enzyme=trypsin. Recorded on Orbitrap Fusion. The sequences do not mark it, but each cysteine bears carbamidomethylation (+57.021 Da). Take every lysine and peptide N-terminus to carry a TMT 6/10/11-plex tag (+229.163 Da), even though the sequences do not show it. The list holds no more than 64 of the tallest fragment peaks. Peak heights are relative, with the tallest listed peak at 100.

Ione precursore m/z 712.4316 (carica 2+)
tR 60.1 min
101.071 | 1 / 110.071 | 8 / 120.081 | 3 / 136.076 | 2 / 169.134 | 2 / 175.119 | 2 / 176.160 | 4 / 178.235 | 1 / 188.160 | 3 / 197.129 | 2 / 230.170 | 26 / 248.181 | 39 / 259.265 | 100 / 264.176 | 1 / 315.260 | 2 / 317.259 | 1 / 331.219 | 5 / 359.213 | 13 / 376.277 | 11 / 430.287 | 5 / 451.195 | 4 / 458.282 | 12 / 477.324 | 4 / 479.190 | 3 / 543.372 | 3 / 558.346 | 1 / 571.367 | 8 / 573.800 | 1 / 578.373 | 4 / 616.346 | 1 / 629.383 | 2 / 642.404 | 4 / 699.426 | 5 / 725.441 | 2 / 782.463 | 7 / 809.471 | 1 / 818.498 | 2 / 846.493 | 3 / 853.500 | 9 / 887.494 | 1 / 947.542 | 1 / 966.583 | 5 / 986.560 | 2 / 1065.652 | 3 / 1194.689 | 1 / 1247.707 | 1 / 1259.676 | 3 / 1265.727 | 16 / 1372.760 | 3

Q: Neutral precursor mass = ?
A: The calculation (m/z − 1.00728) × 2 returns 1422.849 Da.

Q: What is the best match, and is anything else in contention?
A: EVIAGFTTK
Estimated confidence: 99%

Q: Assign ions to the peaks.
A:
imm. F 120.081
cleaved tag 230.170
a1 331.219
b1 359.213
y1 376.277
a2 430.287
b2 458.282
y2 477.324
a3 543.372
b3 571.367
y3 578.373
b4 642.404
b5 699.426
y4 725.441
y5 782.463
a6 818.498
b6 846.493
y6 853.500
b7 947.542
y7 966.583
y8 1065.652